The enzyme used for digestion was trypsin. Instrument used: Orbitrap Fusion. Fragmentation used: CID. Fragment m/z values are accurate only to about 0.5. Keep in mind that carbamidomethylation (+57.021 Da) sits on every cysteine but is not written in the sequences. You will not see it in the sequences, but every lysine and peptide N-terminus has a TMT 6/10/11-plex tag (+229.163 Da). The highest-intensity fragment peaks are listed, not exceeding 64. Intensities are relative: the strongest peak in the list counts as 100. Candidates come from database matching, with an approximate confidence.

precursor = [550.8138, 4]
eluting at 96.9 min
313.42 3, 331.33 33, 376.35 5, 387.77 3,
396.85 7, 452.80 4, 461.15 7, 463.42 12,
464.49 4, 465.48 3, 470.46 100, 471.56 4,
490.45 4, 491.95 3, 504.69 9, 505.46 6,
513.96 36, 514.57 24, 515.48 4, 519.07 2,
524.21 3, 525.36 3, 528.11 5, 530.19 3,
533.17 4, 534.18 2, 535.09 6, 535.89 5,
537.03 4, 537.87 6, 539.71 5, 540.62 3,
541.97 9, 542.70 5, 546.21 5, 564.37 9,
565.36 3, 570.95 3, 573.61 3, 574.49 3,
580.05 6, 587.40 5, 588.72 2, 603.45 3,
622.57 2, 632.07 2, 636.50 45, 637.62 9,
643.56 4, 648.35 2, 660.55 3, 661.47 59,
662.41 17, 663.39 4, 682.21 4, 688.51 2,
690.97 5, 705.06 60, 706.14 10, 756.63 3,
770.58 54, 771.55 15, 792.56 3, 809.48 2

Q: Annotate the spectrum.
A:
331.33 → y4++
376.35 → y1
463.42 → y2
464.49 → y2 isotope
470.46 → b10+++
564.37 → y3
565.36 → y3 isotope
636.50 → b9++
661.47 → y4
662.41 → y4 isotope
705.06 → b10++
770.58 → b11++
792.56 → y5

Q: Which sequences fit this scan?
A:
1) LRNEYGPVLHMPTSK (99%)